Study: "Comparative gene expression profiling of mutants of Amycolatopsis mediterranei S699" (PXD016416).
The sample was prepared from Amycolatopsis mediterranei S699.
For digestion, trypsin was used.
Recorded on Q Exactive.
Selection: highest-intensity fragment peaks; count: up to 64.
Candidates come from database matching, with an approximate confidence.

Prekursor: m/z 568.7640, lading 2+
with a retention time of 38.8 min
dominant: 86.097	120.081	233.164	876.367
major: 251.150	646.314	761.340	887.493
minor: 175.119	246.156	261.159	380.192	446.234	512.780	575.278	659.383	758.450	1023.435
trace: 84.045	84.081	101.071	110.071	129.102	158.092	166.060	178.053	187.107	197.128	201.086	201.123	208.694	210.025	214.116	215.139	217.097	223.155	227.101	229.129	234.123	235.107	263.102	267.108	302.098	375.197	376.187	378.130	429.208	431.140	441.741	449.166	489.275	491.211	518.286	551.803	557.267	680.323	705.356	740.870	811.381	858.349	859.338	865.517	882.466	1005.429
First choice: LFDDAEAEAR (near certain, 99%)
PTMs: none | Formula: C48H73N13O19 | Theoretical neutral mass: 1135.5146 Da | Intensity explained: 69% | Cleavages seen: 9 of 9 | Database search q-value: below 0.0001 | Protein match: Peptide hydrolase (RAM_45445, A0A9R0P799) | Residues: 18-27 | Protein's organism: Amycolatopsis mediterranei | Order not shown by the fragments: none
Peaks accounted for:
84.045	imm. E-H2O
86.097	imm. L/I
120.081	imm. F
158.092	y1-NH3
175.119	y1
201.086	AE internal
229.129	y2-NH3
233.164	a2
235.107	FD-CO internal
246.156	y2
261.159	b2
263.102	FD internal
302.098	DDA internal
375.197	y3
376.187	b3
378.130	FDD internal
429.208	y4-NH3
431.140	DDAE internal
446.234	y4
449.166	FDDA internal
491.211	b4
557.267	y5-H2O
575.278	y5
646.314	y6
761.340	y7
858.349	y8-H2O
859.338	y8-NH3
876.367	y8
1005.429	y9-H2O
1023.435	y9
Likely co-fragmented peptide: LHEVGITVNR (2+), giving b2 251.150, b3 380.192, y4 489.275, y6 659.383, y7 758.450, y8 887.493